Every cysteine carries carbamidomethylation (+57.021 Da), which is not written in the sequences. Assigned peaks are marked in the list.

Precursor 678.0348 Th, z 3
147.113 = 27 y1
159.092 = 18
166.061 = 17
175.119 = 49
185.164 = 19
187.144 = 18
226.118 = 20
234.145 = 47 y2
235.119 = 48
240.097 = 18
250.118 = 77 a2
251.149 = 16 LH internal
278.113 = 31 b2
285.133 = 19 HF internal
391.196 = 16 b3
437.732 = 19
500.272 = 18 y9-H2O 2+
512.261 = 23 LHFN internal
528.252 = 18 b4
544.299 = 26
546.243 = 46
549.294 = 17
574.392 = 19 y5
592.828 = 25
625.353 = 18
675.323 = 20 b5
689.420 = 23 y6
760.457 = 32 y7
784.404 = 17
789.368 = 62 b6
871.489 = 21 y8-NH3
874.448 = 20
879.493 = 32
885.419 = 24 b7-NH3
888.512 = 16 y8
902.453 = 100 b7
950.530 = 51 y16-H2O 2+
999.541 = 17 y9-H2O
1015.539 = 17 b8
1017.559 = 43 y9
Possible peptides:
1) NYLHFNLIEQADKLVSK (0.99)
Chemical formula: C93H146N24O27
Calculated mass: 2031.0789 Da
Precursor error: +1.8 ppm
Explained intensity: 63%
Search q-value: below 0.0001
Source protein: 26S proteasome regulatory subunit RPN3 (DPMN_078434, A0A9D4BQ80)
Precursor neutral mass: 2031.083 Da
Residues the ladder does not order: N1-Y2, K13-V15

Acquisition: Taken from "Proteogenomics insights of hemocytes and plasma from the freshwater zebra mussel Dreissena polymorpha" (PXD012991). The specimen is from Dreissena polymorpha. Enzyme used for proteolysis: trypsin. The measurements were made on Q Exactive.